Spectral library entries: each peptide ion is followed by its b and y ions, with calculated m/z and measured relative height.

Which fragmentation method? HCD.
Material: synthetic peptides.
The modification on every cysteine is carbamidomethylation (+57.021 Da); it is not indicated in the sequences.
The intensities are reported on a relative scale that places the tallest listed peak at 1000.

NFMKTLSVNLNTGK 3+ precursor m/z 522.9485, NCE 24
• [147.113, 27] [y1]
• [204.134, 53] [y2]
• [262.119, 200] [b2]
• [266.658, 13] [y5^2]
• [305.182, 80] [y3]
• [323.680, 93] [y6^2]
• [373.214, 80] [y7^2]
• [393.159, 53] [b3]
• [411.713, 27] [b7^2]
• [416.730, 13] [y8^2]
• [419.225, 227] [y4]
• [518.268, 27] [b9^2]
• [521.254, 13] [b4]
• [523.796, 13] [y10^2]
• [532.309, 373] [y5]
• [587.843, 173] [y11^2]
• [622.302, 27] [b5]
• [646.352, 1000] [y6]
• [653.363, 880] [y12^2]
• [726.898, 200] [y13^2]
• [735.386, 67] [b6]
• [745.420, 147] [y7]
• [822.418, 200] [b7]
• [832.452, 240] [y8]
• [921.486, 53] [b8]
• [945.536, 53] [y9]
• [1035.529, 27] [b9]
• [1046.584, 120] [y10]

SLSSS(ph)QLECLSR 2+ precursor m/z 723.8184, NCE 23
• [175.119, 210] [y1]
• [201.123, 390] [b2]
• [262.151, 390] [y2]
• [288.155, 290] [b3]
• [375.187, 50] [b4]
• [375.235, 180] [y3]
• [535.266, 690] [y4]
• [623.760, 1000] [y10^2]
• [664.308, 630] [y5]
• [670.244, 60] [b6]
• [680.302, 90] [y11^2]
• [777.392, 300] [y6]
• [783.328, 130] [b7]
• [905.451, 150] [y7]
• [912.371, 110] [b8]
• [1072.449, 180] [y8]
• [1159.481, 200] [y9]
• [1185.486, 90] [b10]
• [1246.513, 400] [y10]
• [1272.518, 40] [b11]

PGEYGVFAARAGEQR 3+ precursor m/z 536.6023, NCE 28
• [155.081, 130] [b2]
• [175.119, 30] [y1]
• [284.124, 150] [b3]
• [303.178, 90] [y2]
• [394.212, 10] [y7^2]
• [429.731, 30] [y8^2]
• [447.187, 50] [b4]
• [489.242, 10] [y4]
• [503.265, 100] [y9^2]
• [552.799, 50] [y10^2]
• [560.279, 20] [y5]
• [581.310, 370] [y11^2]
• [603.277, 30] [b6]
• [653.315, 40] [b13^2]
• [662.841, 420] [y12^2]
• [727.363, 330] [y13^2]
• [755.873, 1000] [y14^2]

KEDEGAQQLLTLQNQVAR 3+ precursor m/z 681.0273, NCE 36
• [175.119, 330] [y1]
• [246.156, 180] [y2]
• [258.145, 50] [b2]
• [315.640, 60] [b6^2]
• [345.224, 130] [y3]
• [373.172, 40] [b3]
• [379.669, 140] [b7^2]
• [443.699, 130] [b8^2]
• [473.283, 110] [y4]
• [500.241, 40] [b9^2]
• [502.214, 70] [b4]
• [559.236, 140] [b5]
• [587.326, 490] [y5]
• [607.307, 30] [b11^2]
• [630.273, 430] [b6]
• [715.385, 660] [y6]
• [758.332, 310] [b7]
• [828.469, 440] [y7]
• [886.390, 470] [b8]
• [929.516, 1000] [y8]
• [999.474, 230] [b9]
• [1042.600, 420] [y9]
• [1112.558, 60] [b10]
• [1155.684, 80] [y10]

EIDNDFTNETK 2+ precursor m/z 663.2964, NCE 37
• [147.113, 340] [y1]
• [243.134, 160] [b2]
• [248.160, 990] [y2]
• [358.161, 20] [b3]
• [377.203, 290] [y3]
• [491.246, 800] [y4]
• [592.294, 1000] [y5]
• [739.362, 660] [y6]
• [854.389, 370] [y7]
• [968.432, 250] [y8]
• [1083.459, 520] [y9]

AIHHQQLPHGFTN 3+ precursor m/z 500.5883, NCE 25
• [133.061, 1000] [y1]
• [185.128, 113] [b2]
• [234.108, 239] [y2]
• [294.156, 56] [b5^2]
• [322.187, 141] [b3]
• [358.185, 380] [b6^2]
• [414.727, 239] [b7^2]
• [459.246, 113] [b4]
• [521.259, 14] [y9^2]
• [531.783, 197] [b9^2]
• [560.294, 310] [b10^2]
• [587.305, 28] [b5]
• [589.789, 56] [y10^2]
• [633.828, 380] [b11^2]
• [658.318, 296] [y11^2]
• [672.310, 141] [y6]
• [684.352, 479] [b12^2]
• [715.363, 70] [b6]
• [785.394, 28] [y7]
• [828.448, 85] [b7]

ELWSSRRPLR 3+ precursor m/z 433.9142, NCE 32
• [175.119, 385] [y1]
• [243.134, 103] [b2]
• [271.182, 103] [y4^2]
• [349.233, 26] [y5^2]
• [385.256, 333] [y3]
• [392.749, 51] [y6^2]
• [436.265, 359] [y7^2]
• [458.243, 128] [b7^2]
• [529.304, 1000] [y8^2]
• [563.312, 154] [b9^2]
• [585.846, 205] [y9^2]

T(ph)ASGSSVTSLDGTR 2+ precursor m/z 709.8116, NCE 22
• [175.119, 60] [y1]
• [253.058, 230] [b2]
• [333.188, 180] [y3]
• [397.112, 120] [b4]
• [448.215, 220] [y4]
• [484.144, 110] [b5]
• [561.299, 140] [y5]
• [583.786, 340] [y12^2]
• [619.305, 80] [y13^2]
• [648.331, 480] [y6]
• [749.379, 1000] [y7]
• [848.447, 350] [y8]
• [935.479, 540] [y9]
• [1022.511, 290] [y10]
• [1079.533, 580] [y11]
• [1086.435, 100] [b11]
• [1166.565, 290] [y12]

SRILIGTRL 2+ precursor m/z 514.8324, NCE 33
• [132.102, 125] [y1]
• [244.140, 375] [b2]
• [446.272, 750] [y4]
• [449.285, 625] [b8^2]
• [470.309, 375] [b4]
• [471.316, 125] [y8^2]
• [559.356, 750] [y5]
• [583.393, 500] [b5]
• [640.414, 250] [b6]
• [672.440, 1000] [y6]
• [741.462, 250] [b7]
• [785.524, 875] [y7]

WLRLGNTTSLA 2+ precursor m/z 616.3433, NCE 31
• [203.139, 690] [y2]
• [290.171, 120] [y3]
• [300.171, 100] [b2]
• [370.714, 30] [b6^2]
• [421.238, 140] [b7^2]
• [456.272, 170] [b3]
• [471.761, 30] [b8^2]
• [492.266, 50] [y5]
• [515.277, 90] [b9^2]
• [569.356, 60] [b4]
• [626.377, 70] [b5]
• [740.420, 240] [b6]
• [841.468, 210] [b7]
• [932.516, 160] [y9]
• [942.516, 390] [b8]
• [1029.548, 1000] [b9]
• [1045.600, 40] [y10]
• [1142.632, 40] [b10]

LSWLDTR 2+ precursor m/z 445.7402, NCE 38
• [175.119, 120] [y1]
• [201.123, 50] [b2]
• [276.167, 1000] [y2]
• [391.194, 130] [y3]
• [504.278, 210] [y4]
• [690.357, 210] [y5]
• [777.389, 270] [y6]

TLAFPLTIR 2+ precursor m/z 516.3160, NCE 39
• [175.119, 190] [y1]
• [215.139, 930] [b2]
• [286.176, 300] [b3]
• [288.203, 40] [y2]
• [300.197, 150] [y5^2]
• [373.732, 20] [y6^2]
• [389.251, 100] [y3]
• [502.335, 100] [y4]
• [530.297, 10] [b5]
• [599.388, 1000] [y5]
• [746.456, 330] [y6]
• [817.493, 940] [y7]
• [930.577, 20] [y8]

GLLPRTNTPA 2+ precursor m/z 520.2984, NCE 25
• [171.113, 150] [b2]
• [187.108, 730] [y2]
• [284.197, 190] [b3]
• [288.155, 50] [y3]
• [378.704, 160] [y7^2]
• [427.248, 40] [b8^2]
• [435.246, 170] [y8^2]
• [475.775, 40] [b9^2]
• [659.347, 20] [y6]
• [752.441, 60] [b7]
• [756.400, 1000] [y7]
• [853.489, 830] [b8]
• [869.484, 110] [y8]